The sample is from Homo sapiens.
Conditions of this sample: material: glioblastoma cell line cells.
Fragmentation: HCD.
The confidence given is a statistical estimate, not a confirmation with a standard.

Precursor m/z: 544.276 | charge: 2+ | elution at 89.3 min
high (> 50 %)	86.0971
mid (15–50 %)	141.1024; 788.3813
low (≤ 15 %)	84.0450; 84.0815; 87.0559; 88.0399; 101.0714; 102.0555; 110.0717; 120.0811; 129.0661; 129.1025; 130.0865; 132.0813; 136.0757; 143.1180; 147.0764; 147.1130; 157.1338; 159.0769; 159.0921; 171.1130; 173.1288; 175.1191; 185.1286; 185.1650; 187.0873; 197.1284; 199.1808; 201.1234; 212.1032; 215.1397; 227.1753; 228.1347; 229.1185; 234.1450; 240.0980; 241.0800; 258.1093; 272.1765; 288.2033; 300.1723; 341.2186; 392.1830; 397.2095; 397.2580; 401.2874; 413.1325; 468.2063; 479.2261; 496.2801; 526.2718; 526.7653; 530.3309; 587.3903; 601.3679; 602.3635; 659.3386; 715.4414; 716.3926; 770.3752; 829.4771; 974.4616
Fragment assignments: immonium K-NH3 84.0815, immonium L/I 86.0971, y1-H2O 129.1025, y1-NH3 130.0865, immonium Y 136.0757, y1 147.1130, immonium W 159.0921, y2 234.1450, a2 272.1765, b2 300.1723, int Q[+0.9840]YV 392.1830, y3 397.2095, y7-NH3^2 479.2261, y4 496.2801, y5 659.3386, y6-H2O 770.3752, y6 788.3813, y7 974.4616
Rank 1: IWQ[+0.9840]YVYSK (0.99)
Mods: deamidation on Q3
Backbone bonds with an ion: 7 of 7
Precursor neutral mass: 1086.537 Da